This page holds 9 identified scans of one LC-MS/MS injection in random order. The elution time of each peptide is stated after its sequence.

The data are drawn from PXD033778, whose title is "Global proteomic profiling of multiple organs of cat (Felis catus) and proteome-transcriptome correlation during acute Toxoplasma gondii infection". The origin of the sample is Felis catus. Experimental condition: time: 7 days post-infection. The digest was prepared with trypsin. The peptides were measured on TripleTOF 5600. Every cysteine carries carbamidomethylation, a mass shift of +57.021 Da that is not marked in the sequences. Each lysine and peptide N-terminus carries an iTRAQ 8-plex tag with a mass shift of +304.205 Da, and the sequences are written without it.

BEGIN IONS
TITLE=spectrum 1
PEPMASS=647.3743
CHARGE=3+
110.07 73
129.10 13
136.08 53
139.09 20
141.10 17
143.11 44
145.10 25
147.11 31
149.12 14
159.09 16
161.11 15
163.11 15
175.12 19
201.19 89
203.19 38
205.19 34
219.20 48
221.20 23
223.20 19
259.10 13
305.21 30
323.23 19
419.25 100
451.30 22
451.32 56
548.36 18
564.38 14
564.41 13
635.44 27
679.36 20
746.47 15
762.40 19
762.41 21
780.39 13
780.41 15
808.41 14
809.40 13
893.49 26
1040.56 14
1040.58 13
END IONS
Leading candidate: NPYTIFHQALK
Certainty: 0.99
Annotation: b1 = 419.25, y1 = 451.32, immonium Y = 136.08, tag ion = 305.21, y3 = 635.44, b5 = 893.49, b4-H2O = 762.41, b3 = 679.36, y4-NH3 = 746.47, b4 = 780.41, y2 = 564.41, b6 = 1040.58
Recorded at 30.7 min

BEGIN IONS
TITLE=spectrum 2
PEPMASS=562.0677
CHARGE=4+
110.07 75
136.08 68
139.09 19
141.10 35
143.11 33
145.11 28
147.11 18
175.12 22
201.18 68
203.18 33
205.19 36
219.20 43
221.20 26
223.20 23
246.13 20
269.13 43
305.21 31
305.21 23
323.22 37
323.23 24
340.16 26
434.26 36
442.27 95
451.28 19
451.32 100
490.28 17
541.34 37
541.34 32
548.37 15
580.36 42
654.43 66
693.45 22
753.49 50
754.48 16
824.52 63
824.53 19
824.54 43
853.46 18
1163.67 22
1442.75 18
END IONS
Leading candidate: HVLVAPGNAGTACLEK
Certainty: 0.99
Annotation: y1 = 451.32, b1 = 442.27, immonium H = 110.07, b3 = 654.43, b4 = 753.49, internal-PGN = 269.13, y2 = 580.36, b2 = 541.34, internal-APGN = 340.16, tag ion = 305.21, b9 = 1163.67, y3 = 693.45, b5 = 824.53
Recorded at 23.1 min

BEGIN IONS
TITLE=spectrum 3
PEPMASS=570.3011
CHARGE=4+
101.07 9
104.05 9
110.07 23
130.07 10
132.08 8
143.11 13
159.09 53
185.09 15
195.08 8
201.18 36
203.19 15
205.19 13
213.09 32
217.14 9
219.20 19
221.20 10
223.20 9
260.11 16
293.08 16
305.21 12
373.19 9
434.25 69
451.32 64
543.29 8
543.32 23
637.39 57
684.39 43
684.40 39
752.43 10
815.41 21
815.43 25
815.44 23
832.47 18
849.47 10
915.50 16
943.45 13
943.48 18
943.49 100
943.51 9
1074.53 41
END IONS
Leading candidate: EHIMQMLQNPDWK
Certainty: 0.99
Annotation: b5 = 943.49, b1 = 434.25, y1 = 451.32, y2 = 637.39, immonium W = 159.09, b6 = 1074.53, b3 = 684.40, internal-PD = 213.09, b4 = 815.44, a2 = 543.32, immonium H = 110.07, internal-MQ = 260.11, a5 = 915.50, tag ion = 305.21, y4 = 849.47, y3 = 752.43, internal-IMQ = 373.19, immonium M = 104.05
Recorded at 34.3 min

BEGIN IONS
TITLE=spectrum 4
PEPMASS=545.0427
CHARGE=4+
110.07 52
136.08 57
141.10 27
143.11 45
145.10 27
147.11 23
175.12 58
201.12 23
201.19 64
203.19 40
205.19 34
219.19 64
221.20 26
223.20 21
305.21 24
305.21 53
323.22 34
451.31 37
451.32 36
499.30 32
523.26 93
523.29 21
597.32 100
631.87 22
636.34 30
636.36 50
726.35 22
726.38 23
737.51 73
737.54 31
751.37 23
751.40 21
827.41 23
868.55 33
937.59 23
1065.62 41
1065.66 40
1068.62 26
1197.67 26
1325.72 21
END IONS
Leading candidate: KMEAEQTDLSFNR
Certainty: 0.99
Annotation: y4 = 523.26, b1 = 737.51, y1 = 175.12, tag ion = 305.21, b2 = 868.55, b3^2+ = 499.30, y5 = 636.34, b4 = 1068.62, b5 = 1197.67, y6 = 751.37, b6 = 1325.72
Recorded at 23.8 min

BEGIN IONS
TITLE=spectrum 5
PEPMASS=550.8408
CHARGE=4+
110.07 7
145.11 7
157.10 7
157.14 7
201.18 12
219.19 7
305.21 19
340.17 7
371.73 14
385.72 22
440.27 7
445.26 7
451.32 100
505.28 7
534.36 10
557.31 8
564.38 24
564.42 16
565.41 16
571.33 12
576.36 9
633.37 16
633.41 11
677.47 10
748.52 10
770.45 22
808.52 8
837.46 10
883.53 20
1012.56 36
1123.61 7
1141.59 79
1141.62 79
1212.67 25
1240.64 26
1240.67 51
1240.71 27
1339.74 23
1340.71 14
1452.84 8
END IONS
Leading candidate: ALSGHLEEVVLALLK
Certainty: 0.99
Annotation: y1 = 451.32, b8 = 1141.62, b9 = 1240.67, b7 = 1012.56, b10 = 1339.74, b5 = 770.45, b5^2+ = 385.72, b6 = 883.53, tag ion = 305.21, y13^3+ = 571.33, y3 = 677.47, y4 = 748.52, b3 = 576.36, b11 = 1452.84, b8-H2O = 1123.61, immonium H = 110.07
Recorded at 45.0 min

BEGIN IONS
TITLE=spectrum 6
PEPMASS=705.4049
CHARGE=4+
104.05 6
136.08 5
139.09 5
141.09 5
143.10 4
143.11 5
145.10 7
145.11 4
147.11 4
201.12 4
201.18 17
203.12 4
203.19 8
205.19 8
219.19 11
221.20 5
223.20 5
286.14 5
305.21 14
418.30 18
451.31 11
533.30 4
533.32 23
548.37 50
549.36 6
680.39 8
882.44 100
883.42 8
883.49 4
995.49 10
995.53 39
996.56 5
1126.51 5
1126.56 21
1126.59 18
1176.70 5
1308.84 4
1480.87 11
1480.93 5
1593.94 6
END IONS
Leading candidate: IDFSDIMVLGDINTKPK
Certainty: 0.99
Annotation: b5 = 882.44, y2 = 548.37, b6 = 995.53, b2 = 533.32, b7 = 1126.56, b1 = 418.30, tag ion = 305.21, y8 = 1480.87, y1 = 451.31, b3 = 680.39, immonium M = 104.05, y6 = 1308.84
Recorded at 39.0 min

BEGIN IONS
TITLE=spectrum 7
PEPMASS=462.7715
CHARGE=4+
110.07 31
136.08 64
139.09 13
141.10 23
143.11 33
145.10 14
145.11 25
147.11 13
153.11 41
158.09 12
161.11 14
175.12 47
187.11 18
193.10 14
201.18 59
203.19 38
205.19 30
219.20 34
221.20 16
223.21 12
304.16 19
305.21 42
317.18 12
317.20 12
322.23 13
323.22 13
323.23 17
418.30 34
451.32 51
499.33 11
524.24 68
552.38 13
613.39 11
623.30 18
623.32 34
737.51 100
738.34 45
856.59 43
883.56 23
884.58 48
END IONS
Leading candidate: KFIIDVGYER
Certainty: 0.90
Annotation: b1 = 737.51, y4 = 524.24, immonium Y = 136.08, b2 = 884.58, y1 = 175.12, y6 = 738.34, a2 = 856.59, tag ion = 305.21, y5 = 623.32, y2 = 304.16, y1-NH3 = 158.09, b3^2+ = 499.33, b5^2+ = 613.39
Recorded at 28.8 min

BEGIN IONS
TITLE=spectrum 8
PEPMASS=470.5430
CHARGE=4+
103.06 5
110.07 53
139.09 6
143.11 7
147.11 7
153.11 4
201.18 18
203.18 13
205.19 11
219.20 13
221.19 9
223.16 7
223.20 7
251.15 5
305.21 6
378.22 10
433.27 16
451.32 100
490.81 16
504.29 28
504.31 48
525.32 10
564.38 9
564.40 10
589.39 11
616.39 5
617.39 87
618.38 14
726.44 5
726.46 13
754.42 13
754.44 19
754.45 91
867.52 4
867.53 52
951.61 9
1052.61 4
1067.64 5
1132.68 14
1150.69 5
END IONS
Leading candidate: QAIHIISTFLK
Certainty: 0.99
Annotation: y1 = 451.32, b4 = 754.45, b3 = 617.39, immonium H = 110.07, b5 = 867.53, b2 = 504.31, b1 = 433.27, b6^2+ = 490.81, a4 = 726.46, a3 = 589.39, b7-H2O^2+ = 525.32, y2 = 564.40, b7 = 1067.64, b8-H2O = 1150.69
Recorded at 37.4 min

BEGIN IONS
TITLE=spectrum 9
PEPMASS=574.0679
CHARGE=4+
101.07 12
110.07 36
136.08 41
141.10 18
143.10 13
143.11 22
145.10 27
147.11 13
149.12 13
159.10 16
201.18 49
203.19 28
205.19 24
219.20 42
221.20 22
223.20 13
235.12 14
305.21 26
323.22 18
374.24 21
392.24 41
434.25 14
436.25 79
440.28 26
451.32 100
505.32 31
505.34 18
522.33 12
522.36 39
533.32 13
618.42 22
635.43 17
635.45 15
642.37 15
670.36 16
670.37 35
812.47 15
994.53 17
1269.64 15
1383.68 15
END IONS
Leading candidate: MPHLAGTEQNFQLAK
Certainty: 0.99
Annotation: y1 = 451.32, b1 = 436.25, y2 = 522.36, immonium H = 110.07, y2-NH3 = 505.32, tag ion = 305.21, y3-NH3 = 618.42, b7-H2O = 994.53, b3 = 670.36, a3 = 642.37, b9 = 1269.64, b10 = 1383.68, y3 = 635.45
Recorded at 27.8 min